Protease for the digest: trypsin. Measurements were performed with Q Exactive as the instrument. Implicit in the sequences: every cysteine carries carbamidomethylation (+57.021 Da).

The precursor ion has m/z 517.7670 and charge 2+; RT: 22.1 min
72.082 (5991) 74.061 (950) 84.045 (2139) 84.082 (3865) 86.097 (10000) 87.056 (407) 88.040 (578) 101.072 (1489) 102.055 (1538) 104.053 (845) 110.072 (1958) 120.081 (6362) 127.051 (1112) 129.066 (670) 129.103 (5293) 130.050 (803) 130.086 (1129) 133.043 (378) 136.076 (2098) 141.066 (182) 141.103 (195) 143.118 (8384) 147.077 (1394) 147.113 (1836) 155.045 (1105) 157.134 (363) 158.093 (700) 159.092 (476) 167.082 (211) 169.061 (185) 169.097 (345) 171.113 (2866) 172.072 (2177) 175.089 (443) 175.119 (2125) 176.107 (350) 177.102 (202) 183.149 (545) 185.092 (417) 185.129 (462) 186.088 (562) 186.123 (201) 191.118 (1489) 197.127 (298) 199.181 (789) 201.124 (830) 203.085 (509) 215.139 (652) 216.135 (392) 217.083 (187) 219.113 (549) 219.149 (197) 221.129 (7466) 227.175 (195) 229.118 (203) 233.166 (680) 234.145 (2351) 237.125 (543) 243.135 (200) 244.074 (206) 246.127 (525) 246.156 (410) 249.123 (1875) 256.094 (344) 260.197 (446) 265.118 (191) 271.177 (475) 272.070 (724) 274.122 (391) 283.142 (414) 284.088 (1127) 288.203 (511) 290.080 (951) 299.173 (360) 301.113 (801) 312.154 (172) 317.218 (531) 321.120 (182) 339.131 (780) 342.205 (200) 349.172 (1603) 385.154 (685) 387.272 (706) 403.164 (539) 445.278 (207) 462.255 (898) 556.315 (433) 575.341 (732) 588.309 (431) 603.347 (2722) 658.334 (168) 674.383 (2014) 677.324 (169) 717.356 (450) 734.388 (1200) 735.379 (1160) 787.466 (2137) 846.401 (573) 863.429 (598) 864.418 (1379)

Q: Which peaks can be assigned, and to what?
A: immonium V at 72.082, immonium E-H2O at 84.045, immonium K-NH3 at 84.082, immonium L/I at 86.097, immonium D at 88.040, immonium E at 102.055, y1-H2O+ at 129.103, y1-NH3+ at 130.086, immonium C(cam) at 133.043, a2+ at 143.118, y1+ at 147.113, b2+ at 171.113, y2-H2O+ at 216.135, y2+ at 234.145, internal LLD at 342.205, y3+ at 349.172, internal ECL-H2O at 385.154, internal ECL at 403.164, y4+ at 462.255, y5+ at 575.341, y6-H2O+ at 717.356, y7-H2O+ at 846.401, y7+ at 864.418

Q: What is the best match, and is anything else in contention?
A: AVECLLDSK - very high, 99%

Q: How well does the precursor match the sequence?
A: The error is +7.8 ppm, given a calculated m/z of 517.7630.